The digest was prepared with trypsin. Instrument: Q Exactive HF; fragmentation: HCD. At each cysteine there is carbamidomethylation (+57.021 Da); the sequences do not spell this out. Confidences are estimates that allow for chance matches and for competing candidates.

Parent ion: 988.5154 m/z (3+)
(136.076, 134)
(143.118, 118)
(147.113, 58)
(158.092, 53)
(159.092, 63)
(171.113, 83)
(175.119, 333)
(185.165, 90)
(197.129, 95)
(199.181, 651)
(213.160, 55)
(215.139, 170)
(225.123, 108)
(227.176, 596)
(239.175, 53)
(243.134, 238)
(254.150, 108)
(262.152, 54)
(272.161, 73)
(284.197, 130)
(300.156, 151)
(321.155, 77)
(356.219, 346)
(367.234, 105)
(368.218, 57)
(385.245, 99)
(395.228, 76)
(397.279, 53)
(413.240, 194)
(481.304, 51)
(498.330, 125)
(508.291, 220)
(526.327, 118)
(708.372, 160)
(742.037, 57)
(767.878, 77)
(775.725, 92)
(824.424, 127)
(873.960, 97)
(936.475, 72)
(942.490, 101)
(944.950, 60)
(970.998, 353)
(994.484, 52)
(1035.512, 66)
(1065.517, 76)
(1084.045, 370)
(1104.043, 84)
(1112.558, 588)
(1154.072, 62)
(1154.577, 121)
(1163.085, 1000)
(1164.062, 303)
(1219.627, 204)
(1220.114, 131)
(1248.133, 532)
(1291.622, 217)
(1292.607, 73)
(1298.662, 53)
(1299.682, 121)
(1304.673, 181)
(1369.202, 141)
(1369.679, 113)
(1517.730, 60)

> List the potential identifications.
LLELGITGPEGHVLSRPEEVEAEAVYR (prob. 0.99)

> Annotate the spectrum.
136.076 = imm. Y, 143.118 = int(LG-28), 158.092 = y1-17, 171.113 = int(LG), 175.119 = y1, 185.165 = int(VL-28), 197.129 = int(IT-18), 199.181 = a2, 213.160 = int(VL), 215.139 = int(IT), 225.123 = int(LE-18), 227.176 = b2, 243.134 = int(LE), 254.150 = int(GIT-18), 272.161 = int(GIT), 284.197 = int(LGI), 300.156 = int(ELG), 321.155 = y2-17, 356.219 = b3, 385.245 = int(LGIT), 413.240 = int(LELG), 498.330 = a5, 508.291 = y4, 526.327 = b5, 708.372 = y6, 767.878 = y13^2, 824.424 = y14^2, 873.960 = y15^2, 936.475 = y8, 942.490 = y16^2, 970.998 = y17^2, 1035.512 = y18^2, 1065.517 = y9, 1084.045 = y19^2, 1104.043 = y20-17^2, 1112.558 = y20^2, 1154.072 = y21-18^2, 1154.577 = y21-17^2, 1163.085 = y21^2, 1219.627 = y22^2, 1220.114 = b23-17^2, 1248.133 = y23^2, 1291.622 = y11, 1304.673 = y24^2, 1369.202 = y25^2, 1517.730 = y13-17

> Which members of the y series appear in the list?
y1, y4, y6, y8, y9, y11, y13, y14, y15, y16, y17, y18, y19, y20, y21, y22, y23, y24 and y25.

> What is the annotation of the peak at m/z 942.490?
The annotation at m/z 942.490 is y16^2, which stands for the last 16 residues (HVLSRPEEVEAEAVYR), charge 2+.